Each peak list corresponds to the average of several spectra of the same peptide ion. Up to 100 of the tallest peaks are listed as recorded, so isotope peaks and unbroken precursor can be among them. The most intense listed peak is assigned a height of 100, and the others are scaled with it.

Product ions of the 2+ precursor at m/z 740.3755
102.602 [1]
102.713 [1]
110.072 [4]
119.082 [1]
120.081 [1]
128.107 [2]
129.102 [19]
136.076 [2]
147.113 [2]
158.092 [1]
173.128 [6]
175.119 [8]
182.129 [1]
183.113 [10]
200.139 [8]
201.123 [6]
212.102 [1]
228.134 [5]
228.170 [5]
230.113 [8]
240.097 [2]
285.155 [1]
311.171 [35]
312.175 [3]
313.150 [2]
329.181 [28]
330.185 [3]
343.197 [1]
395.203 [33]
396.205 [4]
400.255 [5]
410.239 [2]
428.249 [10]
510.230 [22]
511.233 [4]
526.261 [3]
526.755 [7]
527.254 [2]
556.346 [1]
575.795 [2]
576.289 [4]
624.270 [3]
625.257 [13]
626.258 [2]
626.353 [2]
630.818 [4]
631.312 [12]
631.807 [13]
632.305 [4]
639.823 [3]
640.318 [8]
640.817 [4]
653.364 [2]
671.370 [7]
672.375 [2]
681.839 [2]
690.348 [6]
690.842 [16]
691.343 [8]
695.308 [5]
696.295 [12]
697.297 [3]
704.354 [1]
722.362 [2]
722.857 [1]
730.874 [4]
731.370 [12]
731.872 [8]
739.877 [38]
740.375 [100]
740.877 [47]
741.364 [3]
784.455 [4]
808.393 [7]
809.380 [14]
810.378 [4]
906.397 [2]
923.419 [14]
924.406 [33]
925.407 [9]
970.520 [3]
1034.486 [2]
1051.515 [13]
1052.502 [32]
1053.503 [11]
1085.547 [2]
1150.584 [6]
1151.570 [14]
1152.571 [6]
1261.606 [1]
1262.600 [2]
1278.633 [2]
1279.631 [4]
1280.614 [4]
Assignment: VTQVKDLAN[Deamidated]DGYR
Confidence in the match: confident, 99%
Elemental formula: C63H102N18O23
Theoretical neutral mass: 1478.7365 Da
Intensity explained: 81%
Bond coverage: 11 of 12
Protein match: Large ribosomal subunit protein uL3 (rplC, P60438)
Taxon: Escherichia coli
Residues the ladder does not order: G11-Y12
Ions assigned: 740.375: prec++, 740.877: prec++ isotope, 311.171: b3-H2O, 924.406: y8, 395.203: y3, 1052.502: y9, 329.181: b3, 510.230: y4, 690.842: y12++, 1151.570: y10, 809.380: y7, 631.807: y11-NH3++, 625.257: y5, 696.295: y6, 631.312: y11-H2O++, 731.370: prec-H2O++, 1053.503: y9 isotope, 183.113: b2-H2O, 428.249: b4, 925.407: y8 isotope, 691.343: y12++ isotope, 200.139: internal-QV-CO, 175.119: y1, 230.113: internal-TQ, 731.872: prec-H2O++ isotope, 640.318: y11++, 671.370: b6, 526.755: y9++, 201.123: b2, 173.128: a2, 1152.571: y10 isotope, 400.255: a4, 228.134: internal-QV, 228.170: internal-VK, 576.289: y10++, 632.305: y11-NH3++ isotope, 396.205: y3 isotope, 640.817: y11++ isotope, 784.455: b7, 1280.614: y11 isotope, 511.233: y4 isotope, 810.378: y7 isotope, 1279.631: y11, 312.175: b3-H2O isotope, 330.185: b3 isotope, 697.297: y6 isotope, 970.520: b9, 626.258: y5 isotope, 1085.547: b10, 527.254: y9++ isotope, 1034.486: y9-H2O, 681.839: y12-H2O++, 1262.600: y11-NH3, 653.364: b6-H2O, 410.239: b4-H2O, 672.375: b6 isotope, 136.076: Imm-Y, 906.397: y8-H2O, 212.102: internal-TQ-H2O, 158.092: y1-NH3, 1261.606: y11-H2O, 556.346: b5, 343.197: internal-VKD

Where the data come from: In terms of species, the sample is from Escherichia coli. Fragmentation mode: HCD.